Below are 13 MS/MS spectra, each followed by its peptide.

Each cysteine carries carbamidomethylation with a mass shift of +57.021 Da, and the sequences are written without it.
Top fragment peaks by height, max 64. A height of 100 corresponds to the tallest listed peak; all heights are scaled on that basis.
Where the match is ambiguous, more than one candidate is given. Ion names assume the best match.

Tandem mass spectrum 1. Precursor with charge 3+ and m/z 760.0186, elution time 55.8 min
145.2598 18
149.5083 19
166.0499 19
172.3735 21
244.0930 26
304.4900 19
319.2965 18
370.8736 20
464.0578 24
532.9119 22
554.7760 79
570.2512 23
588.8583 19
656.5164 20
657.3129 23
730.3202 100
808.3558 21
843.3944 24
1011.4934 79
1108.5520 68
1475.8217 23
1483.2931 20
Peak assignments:
| m/z | ion |
|---|---|
| 730.3202 | y_6 |
| 1011.4934 | y_9 |
| 1108.5520 | y_10 |
| 554.7760 | y_10++ |
| 244.0930 | b_2 |
| 570.2512 | b_6 |
Best candidate: ENPTGAVSADNNPPALPNDCPK
Confidence: 90%
Alternatives: none close

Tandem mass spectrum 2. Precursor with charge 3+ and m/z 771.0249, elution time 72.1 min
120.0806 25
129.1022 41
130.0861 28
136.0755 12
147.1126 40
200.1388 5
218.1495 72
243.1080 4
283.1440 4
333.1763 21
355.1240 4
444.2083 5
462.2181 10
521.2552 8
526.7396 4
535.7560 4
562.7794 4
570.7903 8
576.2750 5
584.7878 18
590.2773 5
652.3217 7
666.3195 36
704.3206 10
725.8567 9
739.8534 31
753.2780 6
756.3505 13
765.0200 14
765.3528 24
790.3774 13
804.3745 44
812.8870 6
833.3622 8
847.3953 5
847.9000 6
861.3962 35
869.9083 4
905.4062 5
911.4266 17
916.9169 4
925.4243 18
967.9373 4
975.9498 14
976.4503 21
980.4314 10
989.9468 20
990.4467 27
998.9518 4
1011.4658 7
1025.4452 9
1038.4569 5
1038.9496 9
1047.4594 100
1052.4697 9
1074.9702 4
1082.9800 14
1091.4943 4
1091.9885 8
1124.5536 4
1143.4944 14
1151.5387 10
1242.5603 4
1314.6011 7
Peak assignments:
| m/z | ion |
|---|---|
| 147.1126 | y_1 |
| 218.1495 | y_2 |
| 333.1763 | y_3 |
| 462.2181 | y_4 |
| 590.2773 | y_5 |
| 704.3206 | y_6 |
| 833.3622 | y_7 |
| 980.4314 | y_8 |
| 1143.4944 | y_9 |
| 1242.5603 | y_10 |
| 998.9518 | y_16++ |
| 584.7878 | b_10++ |
| 666.3195 | b_11++ |
| 739.8534 | b_12++ |
| 804.3745 | b_13++ |
| 861.3962 | b_14++ |
| 925.4243 | b_15++ |
| 989.9468 | b_16++ |
| 1047.4594 | b_17++ |
| 1082.9800 | b_18++ |
| 129.1022 | y_1-H2O |
| 130.0861 | y_1-NH3 |
| 200.1388 | y_2-H2O |
| 444.2083 | y_4-H2O |
| 905.4062 | b_8-NH3 |
| 1052.4697 | b_9-NH3 |
| 526.7396 | b_9-NH3++ |
| 1151.5387 | b_10-NH3 |
| 576.2750 | b_10-NH3++ |
| 1314.6011 | b_11-NH3 |
| 916.9169 | b_15-NH3++ |
| 1038.4569 | b_17-H2O++ |
| 1038.9496 | b_17-NH3++ |
| 765.0200 | precursor-H2O+++ |
| 765.3528 | precursor-NH3+++ |
| 243.1080 | internal-NQ |
| 120.0806 | immonium F |
| 136.0755 | immonium Y |
| 990.4467 | b_16++ M+1 |
Best candidate: TGRSRGFCFVYFENQEDAK
Confidence: 99%
Alternatives: none close

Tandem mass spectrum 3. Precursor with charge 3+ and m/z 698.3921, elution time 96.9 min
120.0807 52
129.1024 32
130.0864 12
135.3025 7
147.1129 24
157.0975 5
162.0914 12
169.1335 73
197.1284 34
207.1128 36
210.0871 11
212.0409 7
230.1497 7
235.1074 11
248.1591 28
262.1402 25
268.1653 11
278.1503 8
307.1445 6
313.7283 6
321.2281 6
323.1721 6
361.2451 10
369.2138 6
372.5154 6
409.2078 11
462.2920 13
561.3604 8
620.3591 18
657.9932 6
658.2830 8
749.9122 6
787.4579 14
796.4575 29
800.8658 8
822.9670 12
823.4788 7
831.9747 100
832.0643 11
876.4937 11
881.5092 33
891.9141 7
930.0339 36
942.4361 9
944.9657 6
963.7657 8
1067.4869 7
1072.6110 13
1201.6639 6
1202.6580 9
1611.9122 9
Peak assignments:
| m/z | ion |
|---|---|
| 147.1129 | y_1 |
| 248.1591 | y_2 |
| 361.2451 | y_3 |
| 462.2920 | y_4 |
| 561.3604 | y_5 |
| 787.4579 | y_7 |
| 796.4575 | y_14++ |
| 831.9747 | y_15++ |
| 881.5092 | y_16++ |
| 930.0339 | y_17++ |
| 620.3591 | y_17+++ |
| 235.1074 | b_2 |
| 129.1024 | y_1-H2O |
| 130.0864 | y_1-NH3 |
| 230.1497 | y_2-H2O |
| 822.9670 | y_15-H2O++ |
| 207.1128 | a_2 |
| 169.1335 | internal-PV-CO |
| 197.1284 | internal-PV |
| 268.1653 | internal-PVA |
| 369.2138 | internal-PVAT |
| 120.0807 | immonium F |
Best candidate: FSPVATASYRLLPEVTLTK
Confidence: 99%
Alternatives: none close

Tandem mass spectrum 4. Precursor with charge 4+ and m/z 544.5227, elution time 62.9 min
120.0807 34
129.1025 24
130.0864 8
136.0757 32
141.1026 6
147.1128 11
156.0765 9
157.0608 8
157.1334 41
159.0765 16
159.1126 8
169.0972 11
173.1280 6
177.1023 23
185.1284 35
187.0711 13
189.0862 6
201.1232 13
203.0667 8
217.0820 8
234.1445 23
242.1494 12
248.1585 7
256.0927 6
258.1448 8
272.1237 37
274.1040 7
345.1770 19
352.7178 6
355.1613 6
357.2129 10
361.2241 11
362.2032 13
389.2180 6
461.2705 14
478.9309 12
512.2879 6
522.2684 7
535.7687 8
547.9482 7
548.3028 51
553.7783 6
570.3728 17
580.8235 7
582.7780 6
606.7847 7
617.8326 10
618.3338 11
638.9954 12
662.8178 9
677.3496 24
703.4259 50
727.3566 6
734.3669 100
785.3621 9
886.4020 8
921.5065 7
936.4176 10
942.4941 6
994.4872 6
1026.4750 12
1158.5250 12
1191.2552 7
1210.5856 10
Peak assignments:
| m/z | ion |
|---|---|
| 147.1128 | y_1 |
| 234.1445 | y_2 |
| 362.2032 | y_3 |
| 461.2705 | y_4 |
| 548.3028 | y_5 |
| 677.3496 | y_6 |
| 734.3669 | y_7 |
| 185.1284 | b_2 |
| 242.1494 | b_3 |
| 389.2180 | b_4 |
| 535.7687 | b_11++ |
| 129.1025 | y_1-H2O |
| 130.0864 | y_1-NH3 |
| 345.1770 | y_3-NH3 |
| 1210.5856 | b_13-H2O |
| 662.8178 | b_14-H2O++ |
| 157.1334 | a_2 |
| 361.2241 | a_4 |
| 159.0765 | internal-SA |
| 187.0711 | internal-GE |
| 189.0862 | internal-ES-CO |
| 217.0820 | internal-ES |
| 256.0927 | internal-GES-H2O |
| 258.1448 | internal-SAV |
| 274.1040 | internal-GES |
| 120.0807 | immonium F |
Best candidate: LAGFGSAVHETASNVGESVQSK
Confidence: 99%
Alternatives: none close

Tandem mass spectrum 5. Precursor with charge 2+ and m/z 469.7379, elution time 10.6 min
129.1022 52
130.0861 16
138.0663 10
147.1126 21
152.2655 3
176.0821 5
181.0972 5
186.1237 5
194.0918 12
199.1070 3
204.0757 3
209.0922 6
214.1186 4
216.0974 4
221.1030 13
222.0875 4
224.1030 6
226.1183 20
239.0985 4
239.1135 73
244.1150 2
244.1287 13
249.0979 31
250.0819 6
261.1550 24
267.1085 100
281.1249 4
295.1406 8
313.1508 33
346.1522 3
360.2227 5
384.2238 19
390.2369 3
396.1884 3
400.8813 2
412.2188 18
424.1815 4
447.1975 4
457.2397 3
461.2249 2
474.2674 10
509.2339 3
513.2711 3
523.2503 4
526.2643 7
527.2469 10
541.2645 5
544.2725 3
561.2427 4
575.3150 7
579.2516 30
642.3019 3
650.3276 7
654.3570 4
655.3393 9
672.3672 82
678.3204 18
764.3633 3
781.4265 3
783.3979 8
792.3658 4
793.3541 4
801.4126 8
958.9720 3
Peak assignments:
| m/z | ion |
|---|---|
| 147.1126 | y_1 |
| 261.1550 | y_2 |
| 360.2227 | y_3 |
| 474.2674 | y_4 |
| 575.3150 | y_5 |
| 672.3672 | y_6 |
| 801.4126 | y_7 |
| 267.1085 | b_2 |
| 579.2516 | b_5 |
| 678.3204 | b_6 |
| 792.3658 | b_7 |
| 129.1022 | y_1-H2O |
| 130.0861 | y_1-NH3 |
| 244.1287 | y_2-NH3 |
| 457.2397 | y_4-NH3 |
| 654.3570 | y_6-H2O |
| 655.3393 | y_6-NH3 |
| 783.3979 | y_7-H2O |
| 249.0979 | b_2-H2O |
| 346.1522 | b_3-H2O |
| 447.1975 | b_4-H2O |
| 224.1030 | b_4-H2O++ |
| 561.2427 | b_5-H2O |
| 281.1249 | b_5-H2O++ |
| 239.1135 | a_2 |
| 650.3276 | a_6 |
| 764.3633 | a_7 |
| 461.2249 | precursor-NH3++ |
| 181.0972 | internal-PT-H2O |
| 186.1237 | internal-NV-CO |
| 199.1070 | internal-PT |
| 214.1186 | internal-NV |
| 216.0974 | internal-TN |
| 295.1406 | internal-PTN-H2O |
| 313.1508 | internal-PTN |
| 412.2188 | internal-PTNV |
| 526.2643 | internal-PTNVN |
Best candidate: HEPTNVNK
Confidence: 99%
Alternatives: none close

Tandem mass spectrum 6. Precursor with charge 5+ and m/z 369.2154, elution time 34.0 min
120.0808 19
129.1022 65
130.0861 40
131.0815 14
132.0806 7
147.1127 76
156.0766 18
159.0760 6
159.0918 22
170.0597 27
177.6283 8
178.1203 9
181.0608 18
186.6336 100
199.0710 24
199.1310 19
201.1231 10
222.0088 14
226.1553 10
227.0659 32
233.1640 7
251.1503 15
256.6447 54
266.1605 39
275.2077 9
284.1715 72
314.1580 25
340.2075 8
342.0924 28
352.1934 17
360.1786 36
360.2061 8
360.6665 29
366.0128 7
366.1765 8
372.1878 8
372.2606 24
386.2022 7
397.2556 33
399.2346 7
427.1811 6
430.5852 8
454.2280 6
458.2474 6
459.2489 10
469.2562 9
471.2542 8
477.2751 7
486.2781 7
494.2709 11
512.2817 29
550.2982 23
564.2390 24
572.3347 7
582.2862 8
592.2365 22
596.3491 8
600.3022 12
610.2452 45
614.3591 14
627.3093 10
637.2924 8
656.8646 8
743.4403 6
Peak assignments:
| m/z | ion |
|---|---|
| 147.1127 | y_1 |
| 275.2077 | y_2 |
| 372.2606 | y_3 |
| 186.6336 | y_3++ |
| 743.4403 | y_6 |
| 486.2781 | y_8++ |
| 159.0760 | b_2 |
| 614.3591 | b_12++ |
| 129.1022 | y_1-H2O |
| 130.0861 | y_1-NH3 |
| 178.1203 | y_3-NH3++ |
| 477.2751 | y_8-H2O++ |
| 131.0815 | a_2 |
| 372.1878 | internal-KQD |
| 471.2542 | internal-VKQD |
Best candidate: GTLRVGSTVEVKQDPKK
Confidence: 90%
Alternatives: none close

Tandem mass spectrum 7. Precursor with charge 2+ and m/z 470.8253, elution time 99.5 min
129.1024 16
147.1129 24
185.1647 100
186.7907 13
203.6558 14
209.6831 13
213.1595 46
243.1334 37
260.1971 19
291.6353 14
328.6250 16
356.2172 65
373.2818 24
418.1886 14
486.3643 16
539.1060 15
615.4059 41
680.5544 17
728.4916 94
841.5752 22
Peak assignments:
| m/z | ion |
|---|---|
| 147.1129 | y_1 |
| 260.1971 | y_2 |
| 373.2818 | y_3 |
| 486.3643 | y_4 |
| 615.4059 | y_5 |
| 728.4916 | y_6 |
| 841.5752 | y_7 |
| 213.1595 | b_2 |
| 129.1024 | y_1-H2O |
| 185.1647 | a_2 |
| 243.1334 | internal-IE |
| 356.2172 | internal-LIE |
Best candidate: VLIEILLK
Confidence: 99%
Alternatives: none close

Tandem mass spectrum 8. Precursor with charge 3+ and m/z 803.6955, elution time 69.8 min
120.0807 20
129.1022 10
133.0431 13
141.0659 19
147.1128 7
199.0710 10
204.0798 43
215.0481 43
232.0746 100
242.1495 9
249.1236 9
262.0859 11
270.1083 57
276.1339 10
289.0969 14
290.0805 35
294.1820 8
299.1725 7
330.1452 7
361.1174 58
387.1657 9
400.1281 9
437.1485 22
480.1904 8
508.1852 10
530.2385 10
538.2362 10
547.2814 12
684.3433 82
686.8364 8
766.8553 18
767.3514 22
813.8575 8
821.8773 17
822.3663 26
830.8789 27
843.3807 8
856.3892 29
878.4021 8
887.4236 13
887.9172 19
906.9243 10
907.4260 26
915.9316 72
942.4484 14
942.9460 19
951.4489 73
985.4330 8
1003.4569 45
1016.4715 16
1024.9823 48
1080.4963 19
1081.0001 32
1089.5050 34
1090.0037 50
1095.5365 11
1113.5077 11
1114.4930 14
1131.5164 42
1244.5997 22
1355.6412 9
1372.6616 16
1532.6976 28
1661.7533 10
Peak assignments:
| m/z | ion |
|---|---|
| 147.1128 | y_1 |
| 547.2814 | y_4 |
| 684.3433 | y_5 |
| 856.3892 | y_7 |
| 1003.4569 | y_8 |
| 1131.5164 | y_9 |
| 1244.5997 | y_10 |
| 1372.6616 | y_11 |
| 686.8364 | y_11++ |
| 1532.6976 | y_12 |
| 766.8553 | y_12++ |
| 830.8789 | y_13++ |
| 887.4236 | y_14++ |
| 915.9316 | y_15++ |
| 951.4489 | y_16++ |
| 1024.9823 | y_17++ |
| 1089.5050 | y_18++ |
| 232.0746 | b_2 |
| 361.1174 | b_3 |
| 508.1852 | b_4 |
| 129.1022 | y_1-H2O |
| 1113.5077 | y_9-H2O |
| 1114.4930 | y_9-NH3 |
| 1355.6412 | y_11-NH3 |
| 821.8773 | y_13-H2O++ |
| 822.3663 | y_13-NH3++ |
| 906.9243 | y_15-H2O++ |
| 907.4260 | y_15-NH3++ |
| 942.4484 | y_16-H2O++ |
| 1016.4715 | y_17-NH3++ |
| 1080.4963 | y_18-H2O++ |
| 1081.0001 | y_18-NH3++ |
| 204.0798 | a_2 |
| 480.1904 | a_4 |
| 242.1495 | internal-IQ |
| 262.0859 | internal-CE-CO |
| 276.1339 | internal-QF |
| 289.0969 | internal-QC |
| 290.0805 | internal-CE |
| 299.1725 | internal-GIQ |
| 437.1485 | internal-CEF |
| 530.2385 | internal-IQCQ |
| 538.2362 | internal-DHRE |
| 120.0807 | immonium F |
| 133.0431 | immonium C(cam) |
| 767.3514 | y_12++ M+1 |
| 887.9172 | y_14++ M+1 |
| 942.9460 | y_16-H2O++ M+1 |
| 1090.0037 | y_18++ M+1 |
Best candidate: ACEFAGIQCQIQFGDHREDK
Confidence: 99%
Alternatives: none close

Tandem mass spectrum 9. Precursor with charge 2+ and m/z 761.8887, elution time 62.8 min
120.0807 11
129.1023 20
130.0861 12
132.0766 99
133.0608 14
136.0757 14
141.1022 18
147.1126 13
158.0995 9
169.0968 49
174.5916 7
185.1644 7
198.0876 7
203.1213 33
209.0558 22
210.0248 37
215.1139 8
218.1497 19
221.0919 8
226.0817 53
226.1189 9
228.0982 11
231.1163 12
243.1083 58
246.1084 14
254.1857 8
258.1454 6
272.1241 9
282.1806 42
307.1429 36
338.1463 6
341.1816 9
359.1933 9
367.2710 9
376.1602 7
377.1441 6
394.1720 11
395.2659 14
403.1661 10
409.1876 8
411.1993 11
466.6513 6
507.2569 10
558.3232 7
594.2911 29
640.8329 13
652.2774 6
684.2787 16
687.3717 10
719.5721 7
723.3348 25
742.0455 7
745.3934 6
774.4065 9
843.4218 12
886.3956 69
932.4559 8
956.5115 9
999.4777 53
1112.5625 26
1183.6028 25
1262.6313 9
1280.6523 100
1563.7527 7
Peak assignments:
| m/z | ion |
|---|---|
| 147.1126 | y_1 |
| 307.1429 | y_2 |
| 507.2569 | y_4 |
| 594.2911 | y_5 |
| 723.3348 | y_6 |
| 886.3956 | y_7 |
| 999.4777 | y_8 |
| 1112.5625 | y_9 |
| 1183.6028 | y_10 |
| 1280.6523 | y_11 |
| 640.8329 | y_11++ |
| 243.1083 | b_2 |
| 411.1993 | b_4 |
| 129.1023 | y_1-H2O |
| 130.0861 | y_1-NH3 |
| 1262.6313 | y_11-H2O |
| 226.0817 | b_2-NH3 |
| 394.1720 | b_4-NH3 |
| 215.1139 | a_2 |
| 141.1022 | internal-PA-CO |
| 169.0968 | internal-PA |
| 226.1189 | internal-QP |
| 282.1806 | internal-PAI |
| 395.2659 | internal-PAII |
| 687.3717 | internal-PAIIYE |
| 136.0757 | immonium Y |
Best candidate: NQPAIIYESSICK
Confidence: 90%
Alternatives: none close

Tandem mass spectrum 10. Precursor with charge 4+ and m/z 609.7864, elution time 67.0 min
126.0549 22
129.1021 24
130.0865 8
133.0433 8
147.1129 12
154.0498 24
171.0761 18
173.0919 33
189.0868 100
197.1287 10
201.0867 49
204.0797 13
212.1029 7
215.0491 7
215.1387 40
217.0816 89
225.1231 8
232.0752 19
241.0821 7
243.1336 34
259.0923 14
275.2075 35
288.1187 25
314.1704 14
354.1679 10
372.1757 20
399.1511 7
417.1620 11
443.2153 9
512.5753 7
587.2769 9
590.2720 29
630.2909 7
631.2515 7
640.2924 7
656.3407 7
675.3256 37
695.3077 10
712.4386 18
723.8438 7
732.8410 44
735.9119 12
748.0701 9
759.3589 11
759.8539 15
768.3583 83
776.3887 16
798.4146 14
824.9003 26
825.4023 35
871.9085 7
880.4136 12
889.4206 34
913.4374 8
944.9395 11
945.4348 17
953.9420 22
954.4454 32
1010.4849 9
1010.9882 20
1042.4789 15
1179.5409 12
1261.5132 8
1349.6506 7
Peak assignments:
| m/z | ion |
|---|---|
| 147.1129 | y_1 |
| 275.2075 | y_2 |
| 656.3407 | y_5 |
| 913.4374 | y_7 |
| 1042.4789 | y_8 |
| 1179.5409 | y_9 |
| 590.2720 | y_9++ |
| 1349.6506 | y_11 |
| 675.3256 | y_11++ |
| 732.8410 | y_12++ |
| 768.3583 | y_13++ |
| 512.5753 | y_13+++ |
| 824.9003 | y_14++ |
| 889.4206 | y_15++ |
| 953.9420 | y_16++ |
| 1010.4849 | y_17++ |
| 217.0816 | b_2 |
| 288.1187 | b_3 |
| 417.1620 | b_4 |
| 129.1021 | y_1-H2O |
| 130.0865 | y_1-NH3 |
| 759.3589 | y_13-H2O++ |
| 880.4136 | y_15-H2O++ |
| 944.9395 | y_16-H2O++ |
| 945.4348 | y_16-NH3++ |
| 399.1511 | b_4-H2O |
| 954.4454 | b_9-H2O |
| 189.0868 | a_2 |
| 173.0919 | internal-EA-CO |
| 201.0867 | internal-EA |
| 215.1387 | internal-EL-CO |
| 225.1231 | internal-EL-H2O |
| 241.0821 | internal-EE-H2O |
| 243.1336 | internal-EL |
| 259.0923 | internal-EE |
| 314.1704 | internal-AEL |
| 354.1679 | internal-ELE-H2O |
| 372.1757 | internal-ELE |
| 443.2153 | internal-EAEL |
| 759.8539 | y_13-H2O++ M+1 |
| 825.4023 | y_14++ M+1 |
| 1010.9882 | y_17++ M+1 |
Best candidate: SEAELEEIADGLHEQEHEDKK
Confidence: 99%
Alternatives: none close

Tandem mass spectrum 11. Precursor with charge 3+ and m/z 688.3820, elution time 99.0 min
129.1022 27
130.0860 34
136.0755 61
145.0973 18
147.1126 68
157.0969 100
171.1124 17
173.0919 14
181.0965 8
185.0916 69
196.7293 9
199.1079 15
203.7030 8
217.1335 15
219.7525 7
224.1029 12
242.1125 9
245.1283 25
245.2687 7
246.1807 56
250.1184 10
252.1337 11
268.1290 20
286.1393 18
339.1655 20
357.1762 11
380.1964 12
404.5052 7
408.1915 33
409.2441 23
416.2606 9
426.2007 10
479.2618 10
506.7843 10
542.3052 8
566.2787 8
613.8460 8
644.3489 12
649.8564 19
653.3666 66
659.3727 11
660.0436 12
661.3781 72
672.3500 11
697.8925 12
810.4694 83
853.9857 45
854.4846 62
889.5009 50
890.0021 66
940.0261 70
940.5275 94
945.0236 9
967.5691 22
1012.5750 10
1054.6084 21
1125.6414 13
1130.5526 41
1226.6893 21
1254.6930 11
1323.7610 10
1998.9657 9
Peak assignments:
| m/z | ion |
|---|---|
| 147.1126 | y_1 |
| 246.1807 | y_2 |
| 409.2441 | y_3 |
| 653.3666 | y_5 |
| 810.4694 | y_13++ |
| 853.9857 | y_14++ |
| 889.5009 | y_15++ |
| 940.0261 | y_16++ |
| 659.3727 | y_17+++ |
| 185.0916 | b_2 |
| 286.1393 | b_3 |
| 357.1762 | b_4 |
| 129.1022 | y_1-H2O |
| 130.0860 | y_1-NH3 |
| 268.1290 | b_3-H2O |
| 339.1655 | b_4-H2O |
| 426.2007 | b_5-H2O |
| 157.0969 | a_2 |
| 145.0973 | internal-TA-CO |
| 171.1124 | internal-PT-CO |
| 173.0919 | internal-TA |
| 181.0965 | internal-PT-H2O |
| 199.1079 | internal-PT |
| 217.1335 | internal-PF-CO |
| 245.1283 | internal-PF |
| 408.1915 | internal-PFY |
| 136.0755 | immonium Y |
| 854.4846 | y_14++ M+1 |
| 890.0021 | y_15++ M+1 |
| 940.5275 | y_16++ M+1 |
Best candidate: SPTASPIRPLYNLPFYVK
Confidence: 90%
Alternatives: none close

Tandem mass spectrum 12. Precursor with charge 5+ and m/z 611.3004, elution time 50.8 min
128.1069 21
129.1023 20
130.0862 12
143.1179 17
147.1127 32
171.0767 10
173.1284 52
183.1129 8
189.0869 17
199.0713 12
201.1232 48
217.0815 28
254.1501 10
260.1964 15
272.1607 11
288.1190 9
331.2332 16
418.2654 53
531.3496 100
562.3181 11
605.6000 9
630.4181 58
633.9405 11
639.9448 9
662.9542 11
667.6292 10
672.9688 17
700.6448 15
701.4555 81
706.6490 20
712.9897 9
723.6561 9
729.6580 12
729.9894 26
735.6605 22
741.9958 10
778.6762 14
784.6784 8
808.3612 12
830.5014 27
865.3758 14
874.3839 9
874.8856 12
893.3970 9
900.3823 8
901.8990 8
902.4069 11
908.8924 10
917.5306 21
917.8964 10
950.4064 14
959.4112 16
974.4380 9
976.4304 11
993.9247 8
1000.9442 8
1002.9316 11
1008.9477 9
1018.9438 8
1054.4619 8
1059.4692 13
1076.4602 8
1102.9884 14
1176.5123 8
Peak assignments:
| m/z | ion |
|---|---|
| 147.1127 | y_1 |
| 260.1964 | y_2 |
| 331.2332 | y_3 |
| 418.2654 | y_4 |
| 531.3496 | y_5 |
| 630.4181 | y_6 |
| 701.4555 | y_7 |
| 830.5014 | y_8 |
| 917.5306 | y_9 |
| 201.1232 | b_2 |
| 1054.4619 | b_10 |
| 902.4069 | b_17++ |
| 974.4380 | b_19++ |
| 1176.5123 | b_23++ |
| 784.6784 | b_23+++ |
| 808.3612 | b_24+++ |
| 129.1023 | y_1-H2O |
| 130.0862 | y_1-NH3 |
| 183.1129 | b_2-H2O |
| 893.3970 | b_17-H2O++ |
| 1008.9477 | b_20-H2O++ |
| 1059.4692 | b_21-H2O++ |
| 1102.9884 | b_22-H2O++ |
| 173.1284 | a_2 |
| 171.0767 | internal-ST-H2O |
| 189.0869 | internal-ST |
| 199.0713 | internal-TD-H2O |
| 217.0815 | internal-TD |
| 254.1501 | internal-LSA-H2O |
| 272.1607 | internal-LSA |
| 288.1190 | internal-SEA |
Best candidate: VTDSGQSHQNPSRHNTGGSSTSEAVLSALK
Confidence: 90%
Alternatives: none close

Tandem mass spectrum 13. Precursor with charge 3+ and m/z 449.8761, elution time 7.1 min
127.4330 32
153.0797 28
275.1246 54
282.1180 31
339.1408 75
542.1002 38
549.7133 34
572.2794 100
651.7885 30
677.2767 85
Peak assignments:
| m/z | ion |
|---|---|
| 572.2794 | y_5 |
| 275.1246 | b_2 |
| 282.1180 | b_5++ |
| 677.2767 | b_6 |
| 339.1408 | b_6++ |
Best candidate: HHSSNNVSSNHK
Confidence: 90%
Alternatives: none close

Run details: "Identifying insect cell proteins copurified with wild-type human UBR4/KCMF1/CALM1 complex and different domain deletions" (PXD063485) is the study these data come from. Derived from Trichoplusia ni. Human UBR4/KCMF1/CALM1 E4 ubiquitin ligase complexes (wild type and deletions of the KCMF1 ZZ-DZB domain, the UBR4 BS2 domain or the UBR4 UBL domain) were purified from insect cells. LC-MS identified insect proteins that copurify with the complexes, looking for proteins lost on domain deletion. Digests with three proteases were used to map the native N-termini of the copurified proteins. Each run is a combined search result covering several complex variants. Conditions of this sample: strain: High Five cells; material: purified recombinant human UBR4/KCMF1/CALM1 complex with copurified insect proteins; extract: HisTrap affinity and size-exclusion purification. Protease: trypsin. Measured on Orbitrap Exploris 480 (HCD).